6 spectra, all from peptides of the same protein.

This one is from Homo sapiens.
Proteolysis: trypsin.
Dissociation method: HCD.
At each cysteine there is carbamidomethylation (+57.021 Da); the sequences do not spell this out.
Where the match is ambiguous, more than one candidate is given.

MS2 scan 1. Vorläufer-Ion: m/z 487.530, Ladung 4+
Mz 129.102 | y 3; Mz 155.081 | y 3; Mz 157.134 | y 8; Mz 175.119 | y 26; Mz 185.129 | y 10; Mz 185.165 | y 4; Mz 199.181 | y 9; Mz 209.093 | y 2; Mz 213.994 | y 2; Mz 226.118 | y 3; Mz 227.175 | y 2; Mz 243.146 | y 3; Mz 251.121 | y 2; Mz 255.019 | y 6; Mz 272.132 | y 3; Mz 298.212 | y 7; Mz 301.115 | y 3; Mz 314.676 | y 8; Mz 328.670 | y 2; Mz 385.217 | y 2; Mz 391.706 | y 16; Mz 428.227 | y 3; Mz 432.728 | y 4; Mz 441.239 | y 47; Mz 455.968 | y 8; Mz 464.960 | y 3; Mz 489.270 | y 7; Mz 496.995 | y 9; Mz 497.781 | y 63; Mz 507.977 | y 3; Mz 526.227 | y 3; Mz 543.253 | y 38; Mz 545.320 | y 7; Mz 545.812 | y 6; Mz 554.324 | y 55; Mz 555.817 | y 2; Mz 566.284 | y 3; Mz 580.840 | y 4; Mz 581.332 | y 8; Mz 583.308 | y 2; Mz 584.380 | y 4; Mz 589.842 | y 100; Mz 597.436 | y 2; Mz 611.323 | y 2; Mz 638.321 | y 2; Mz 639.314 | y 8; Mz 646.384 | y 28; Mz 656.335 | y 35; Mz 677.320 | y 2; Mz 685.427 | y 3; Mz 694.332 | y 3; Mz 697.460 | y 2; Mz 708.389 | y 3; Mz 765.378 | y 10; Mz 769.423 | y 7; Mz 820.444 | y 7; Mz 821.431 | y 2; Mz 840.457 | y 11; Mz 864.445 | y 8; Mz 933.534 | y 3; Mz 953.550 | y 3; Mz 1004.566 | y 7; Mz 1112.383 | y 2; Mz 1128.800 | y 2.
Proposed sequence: NKGQDLLALIVAQHRDR - firm, 98%
Annotation:
y(10)++: 589.842
y(8)++: 497.781
y(9)++: 554.324
y(7)++: 441.239
b(5): 543.253
b(6): 656.335
y(11)++: 646.384
y(1): 175.119
y(6)++: 391.706
b(8): 840.457
y(6)-NH3: 765.378
internal-LA: 185.129
internal-LL-CO: 199.181
y(10)-NH3++: 581.332
b(6)-NH3: 639.314
internal-LA-CO: 157.134
y(7)-NH3: 864.445
internal-LLA: 298.212
y(8)-NH3++: 489.270
b(7): 769.423
y(9)-H2O++: 545.320
y(9)-NH3++: 545.812
y(7)-NH3++: 432.728
y(10)-H2O++: 580.840
b(5)-NH3: 526.227
b(5)++: 272.132
b(9): 953.550
b(2)-NH3: 226.118
b(2): 243.146
b(4): 428.227
internal-GQD: 301.115
y(4)-NH3: 566.284
y(5)-NH3: 694.332
internal-LL: 227.175
b(6)++: 328.670
y(4): 583.308
b(6)-H2O: 638.321
b(7)++: 385.217

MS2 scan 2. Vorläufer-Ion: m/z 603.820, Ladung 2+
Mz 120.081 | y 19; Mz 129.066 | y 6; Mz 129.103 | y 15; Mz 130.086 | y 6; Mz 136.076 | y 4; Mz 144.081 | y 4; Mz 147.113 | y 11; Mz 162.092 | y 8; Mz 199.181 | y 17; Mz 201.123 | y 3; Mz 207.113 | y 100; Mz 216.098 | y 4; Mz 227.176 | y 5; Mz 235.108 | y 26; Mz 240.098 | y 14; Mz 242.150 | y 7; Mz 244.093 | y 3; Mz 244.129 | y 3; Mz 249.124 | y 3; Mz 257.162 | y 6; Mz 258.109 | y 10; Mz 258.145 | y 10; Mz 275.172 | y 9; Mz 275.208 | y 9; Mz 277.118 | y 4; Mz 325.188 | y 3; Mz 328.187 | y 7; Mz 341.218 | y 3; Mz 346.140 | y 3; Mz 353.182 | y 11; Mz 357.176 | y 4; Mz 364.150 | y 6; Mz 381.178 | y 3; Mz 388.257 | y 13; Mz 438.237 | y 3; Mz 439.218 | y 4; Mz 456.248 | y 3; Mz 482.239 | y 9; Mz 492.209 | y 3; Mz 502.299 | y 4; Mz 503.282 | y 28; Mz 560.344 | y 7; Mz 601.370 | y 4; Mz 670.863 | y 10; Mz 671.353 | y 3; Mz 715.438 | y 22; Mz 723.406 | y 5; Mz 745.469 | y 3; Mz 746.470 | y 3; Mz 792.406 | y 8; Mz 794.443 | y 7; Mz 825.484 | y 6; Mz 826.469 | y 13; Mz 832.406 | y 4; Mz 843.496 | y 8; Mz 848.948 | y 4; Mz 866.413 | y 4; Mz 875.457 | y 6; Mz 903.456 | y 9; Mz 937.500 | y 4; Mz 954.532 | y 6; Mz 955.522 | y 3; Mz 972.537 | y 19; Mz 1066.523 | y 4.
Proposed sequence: SFEQLVN[Deamidated]LQK - firm, 99%
Annotation:
a(2): 207.113
y(4): 503.282
b(2): 235.108
y(6): 715.438
immonium F: 120.081
y(8): 972.537
y(1)-H2O: 129.103
internal-EQ-H2O: 240.098
y(3): 388.257
y(7)-NH3: 826.469
y(1): 147.113
y(2)-NH3: 258.145
internal-EQ: 258.109
y(2): 275.172
y(7): 843.496
internal-QL: 242.150
internal-LVN[Deamidated]: 328.187
y(1)-NH3: 130.086
y(8)-H2O: 954.532
b(3): 364.150
y(2)-H2O: 257.162
internal-FE: 277.118
internal-N[Deamidated]LQ: 357.176
b(4): 492.209
internal-QLV: 341.218
internal-FE-CO: 249.124
internal-QLVN[Deamidated]: 456.248
b(3)-H2O: 346.140

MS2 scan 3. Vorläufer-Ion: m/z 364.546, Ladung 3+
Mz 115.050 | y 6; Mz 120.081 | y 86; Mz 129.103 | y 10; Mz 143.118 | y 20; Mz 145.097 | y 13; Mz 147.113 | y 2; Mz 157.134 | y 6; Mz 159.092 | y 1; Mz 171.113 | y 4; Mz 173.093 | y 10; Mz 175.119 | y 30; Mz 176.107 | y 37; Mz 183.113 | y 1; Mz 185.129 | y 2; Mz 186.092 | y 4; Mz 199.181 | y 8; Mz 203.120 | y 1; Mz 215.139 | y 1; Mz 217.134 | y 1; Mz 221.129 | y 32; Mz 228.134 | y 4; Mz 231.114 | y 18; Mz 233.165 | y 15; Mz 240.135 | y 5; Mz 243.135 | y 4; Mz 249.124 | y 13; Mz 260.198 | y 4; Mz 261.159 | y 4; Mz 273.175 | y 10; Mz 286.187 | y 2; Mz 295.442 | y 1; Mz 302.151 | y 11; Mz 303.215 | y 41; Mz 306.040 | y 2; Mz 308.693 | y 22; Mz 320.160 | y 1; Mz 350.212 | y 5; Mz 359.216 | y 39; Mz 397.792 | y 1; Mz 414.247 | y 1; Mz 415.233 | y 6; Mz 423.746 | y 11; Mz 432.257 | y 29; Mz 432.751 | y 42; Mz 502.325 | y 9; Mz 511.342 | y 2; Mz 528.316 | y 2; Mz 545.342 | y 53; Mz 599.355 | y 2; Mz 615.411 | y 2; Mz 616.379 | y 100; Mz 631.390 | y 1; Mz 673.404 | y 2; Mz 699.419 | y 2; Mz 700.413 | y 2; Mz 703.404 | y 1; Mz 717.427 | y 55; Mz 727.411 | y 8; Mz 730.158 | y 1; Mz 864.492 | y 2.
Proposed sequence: GGLFTALEKR - firm, 99%
Annotation:
y(5): 616.379
immonium F: 120.081
y(6): 717.427
y(4): 545.342
y(7)++: 432.751
y(2): 303.215
y(6)++: 359.216
internal-FT-CO: 221.129
y(1): 175.119
y(3): 432.257
y(5)++: 308.693
internal-GL-CO: 143.118
internal-FT-H2O: 231.114
internal-LF-CO: 233.165
internal-TA-CO: 145.097
internal-FT: 249.124
y(7)-H2O++: 423.746
internal-FTA-H2O: 302.151
y(4)++: 273.175
internal-TA: 173.093
y(3)-NH3: 415.233
b(2): 115.050
internal-AL-CO: 157.134
y(6)-H2O++: 350.212
internal-LE: 243.135
internal-GL: 171.113
b(3): 228.134
internal-LF: 261.159
y(7): 864.492
y(2)-NH3: 286.187
y(6)-H2O: 699.419
y(5)-NH3: 599.355
y(4)-NH3: 528.316
internal-AL: 185.129
y(3)-H2O: 414.247
internal-LE-CO: 215.139
internal-FTA: 320.160

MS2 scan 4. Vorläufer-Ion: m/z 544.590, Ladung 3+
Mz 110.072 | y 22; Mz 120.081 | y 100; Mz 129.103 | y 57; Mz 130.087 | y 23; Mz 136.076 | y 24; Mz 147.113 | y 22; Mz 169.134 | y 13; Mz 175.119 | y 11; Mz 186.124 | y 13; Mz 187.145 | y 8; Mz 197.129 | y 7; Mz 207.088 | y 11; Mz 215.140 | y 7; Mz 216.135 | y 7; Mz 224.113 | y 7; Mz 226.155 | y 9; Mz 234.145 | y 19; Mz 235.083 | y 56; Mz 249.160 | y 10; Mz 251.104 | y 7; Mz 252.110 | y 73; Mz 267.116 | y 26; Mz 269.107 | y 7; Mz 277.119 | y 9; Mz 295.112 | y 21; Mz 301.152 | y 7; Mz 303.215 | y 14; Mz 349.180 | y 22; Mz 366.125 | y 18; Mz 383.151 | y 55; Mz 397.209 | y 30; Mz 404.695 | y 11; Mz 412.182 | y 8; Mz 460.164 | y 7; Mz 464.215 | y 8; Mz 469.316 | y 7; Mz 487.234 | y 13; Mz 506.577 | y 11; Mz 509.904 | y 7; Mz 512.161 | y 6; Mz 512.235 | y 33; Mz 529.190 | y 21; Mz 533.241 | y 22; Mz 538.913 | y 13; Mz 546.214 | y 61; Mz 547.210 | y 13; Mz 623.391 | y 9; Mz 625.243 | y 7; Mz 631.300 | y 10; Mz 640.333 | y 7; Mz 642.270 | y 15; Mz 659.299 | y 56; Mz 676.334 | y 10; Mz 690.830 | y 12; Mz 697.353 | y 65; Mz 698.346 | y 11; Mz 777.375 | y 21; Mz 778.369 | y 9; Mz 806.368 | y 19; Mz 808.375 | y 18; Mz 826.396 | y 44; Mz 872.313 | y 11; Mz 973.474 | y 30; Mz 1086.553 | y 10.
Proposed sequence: NHMYLFEGKDYSK - firm, 99%
Annotation:
immonium F: 120.081
b(2): 252.110
y(6): 697.353
b(4): 546.214
y(1)-H2O: 129.103
b(2)-NH3: 235.083
b(5): 659.299
b(3): 383.151
y(7): 826.396
y(4): 512.235
y(3): 397.209
internal-MY-CO: 267.116
immonium Y: 136.076
y(1)-NH3: 130.087
y(6)++: 349.180
y(1): 147.113
immonium H: 110.072
b(4)-NH3: 529.190
internal-MY: 295.112
y(2): 234.145
b(6): 806.368
b(3)-NH3: 366.125
b(5)-NH3: 642.270
parent-NH3+++: 538.913
internal-GK: 186.124
y(8)++: 487.234
y(11)++: 690.830
y(7)-H2O++: 404.695
y(12)+++: 506.577
a(5): 631.300
y(9): 1086.553
internal-FE: 277.119
a(6): 778.369
internal-GKDY: 464.215
y(5): 640.333
internal-HM: 269.107
internal-GKD: 301.152
internal-YS: 251.104
a(2): 224.113
y(2)-H2O: 216.135

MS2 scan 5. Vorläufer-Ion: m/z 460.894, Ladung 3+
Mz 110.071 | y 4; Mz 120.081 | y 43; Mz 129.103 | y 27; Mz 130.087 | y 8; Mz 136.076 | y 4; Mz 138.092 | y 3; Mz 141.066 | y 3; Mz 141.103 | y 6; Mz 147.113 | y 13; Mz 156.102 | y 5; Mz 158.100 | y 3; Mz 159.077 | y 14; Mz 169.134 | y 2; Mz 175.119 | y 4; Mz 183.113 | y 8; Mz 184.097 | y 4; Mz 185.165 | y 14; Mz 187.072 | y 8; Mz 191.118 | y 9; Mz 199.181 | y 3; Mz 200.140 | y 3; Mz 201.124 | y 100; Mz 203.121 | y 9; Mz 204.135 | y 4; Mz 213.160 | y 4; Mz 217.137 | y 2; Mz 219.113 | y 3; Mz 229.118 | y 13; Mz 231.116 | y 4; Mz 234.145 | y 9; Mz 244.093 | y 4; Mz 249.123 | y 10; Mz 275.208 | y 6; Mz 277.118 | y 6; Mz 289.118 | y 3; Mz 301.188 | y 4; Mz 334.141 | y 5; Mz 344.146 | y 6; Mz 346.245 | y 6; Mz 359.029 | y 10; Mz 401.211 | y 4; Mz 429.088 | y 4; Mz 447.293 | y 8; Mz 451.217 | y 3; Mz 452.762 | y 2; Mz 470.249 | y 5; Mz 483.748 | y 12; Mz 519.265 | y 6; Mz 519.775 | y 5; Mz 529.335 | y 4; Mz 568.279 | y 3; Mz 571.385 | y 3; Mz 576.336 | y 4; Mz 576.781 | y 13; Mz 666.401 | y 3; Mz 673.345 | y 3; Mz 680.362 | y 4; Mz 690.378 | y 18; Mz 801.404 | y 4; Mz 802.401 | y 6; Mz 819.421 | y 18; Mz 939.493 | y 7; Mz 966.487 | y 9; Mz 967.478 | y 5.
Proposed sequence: DLDAFENETAKK - firm, 99%
Annotation:
a(2): 201.124
immonium F: 120.081
y(1)-H2O: 129.103
y(6): 690.378
y(7): 819.421
internal-DA-CO: 159.077
y(10)++: 576.781
y(1): 147.113
b(2): 229.118
y(8)++: 483.748
internal-FE-CO: 249.123
internal-AF-CO: 191.118
y(8): 966.487
internal-DA: 187.072
y(1)-NH3: 130.087
y(4): 447.293
internal-FE: 277.118
y(3): 346.245
y(9)++: 519.265
y(2): 275.208
b(3): 344.146
y(7)-NH3: 802.401
internal-DAF: 334.141
y(7)-H2O: 801.404
y(5): 576.336
y(7)-H2O++: 401.211
internal-TAK: 301.188
internal-EN: 244.093
internal-AK: 200.140
internal-AF: 219.113

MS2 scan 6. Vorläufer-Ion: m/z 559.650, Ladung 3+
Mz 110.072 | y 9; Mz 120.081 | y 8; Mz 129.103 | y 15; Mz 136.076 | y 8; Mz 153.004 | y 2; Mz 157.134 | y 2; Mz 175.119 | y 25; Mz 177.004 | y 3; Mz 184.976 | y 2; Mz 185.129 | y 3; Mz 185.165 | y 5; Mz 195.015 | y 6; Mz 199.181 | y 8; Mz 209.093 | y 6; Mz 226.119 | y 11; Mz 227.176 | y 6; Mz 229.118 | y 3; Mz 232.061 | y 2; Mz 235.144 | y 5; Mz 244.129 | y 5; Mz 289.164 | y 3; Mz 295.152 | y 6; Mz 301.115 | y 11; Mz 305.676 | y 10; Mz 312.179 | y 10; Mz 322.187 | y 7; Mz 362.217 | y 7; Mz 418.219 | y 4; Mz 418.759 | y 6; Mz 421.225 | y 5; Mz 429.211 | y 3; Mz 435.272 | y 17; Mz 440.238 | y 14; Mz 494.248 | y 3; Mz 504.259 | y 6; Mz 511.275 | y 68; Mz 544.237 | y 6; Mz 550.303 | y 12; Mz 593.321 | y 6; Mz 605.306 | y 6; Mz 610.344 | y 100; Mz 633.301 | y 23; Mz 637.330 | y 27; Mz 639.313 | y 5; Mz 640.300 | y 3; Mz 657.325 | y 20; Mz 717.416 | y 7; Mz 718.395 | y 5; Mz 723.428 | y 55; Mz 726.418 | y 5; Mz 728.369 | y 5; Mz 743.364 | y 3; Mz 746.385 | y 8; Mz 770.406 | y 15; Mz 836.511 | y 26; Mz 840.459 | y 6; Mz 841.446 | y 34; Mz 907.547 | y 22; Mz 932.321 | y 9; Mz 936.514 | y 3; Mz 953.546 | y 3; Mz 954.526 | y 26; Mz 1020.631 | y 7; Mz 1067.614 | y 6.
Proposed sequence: N[Deamidated]KGQDLLALIVAQHR - good, 85%
Annotation:
y(5): 610.344
y(4): 511.275
y(6): 723.428
b(8): 841.446
y(7): 836.511
b(9): 954.526
y(1): 175.119
y(8): 907.547
b(6): 657.325
b(7): 770.406
y(3): 440.238
b(2)-H2O: 226.119
internal-GQD: 301.115
y(5)++: 305.676
y(2): 312.179
immonium H: 110.072
internal-LL-CO: 199.181
y(6)++: 362.217
y(13)++: 717.416
y(9): 1020.631
y(2)-NH3: 295.152
b(5): 544.237
b(10): 1067.614
internal-LL: 227.176
y(5)-NH3: 593.321
y(7)++: 418.759
b(8)++: 421.225
b(2): 244.129
b(6)-H2O: 639.313
internal-DL: 229.118
internal-LA: 185.129
b(9)-H2O: 936.514
b(4): 429.211
b(6)-NH3: 640.300
y(4)-NH3: 494.248
internal-LA-CO: 157.134

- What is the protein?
  Chromodomain-helicase-DNA-binding protein 1-like (CHD1L, Q86WJ1).

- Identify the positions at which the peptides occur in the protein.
  DLDAFENETAKK (297-308), NHMYLFEGKDYSK (570-582), SFEQLVNLQK (591-600), GGLFTALEKR (749-758), NKGQDLLALIVAQHR (792-806), NKGQDLLALIVAQHRDR (792-808).

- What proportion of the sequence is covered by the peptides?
  7% of the protein: 62 of 897 residues.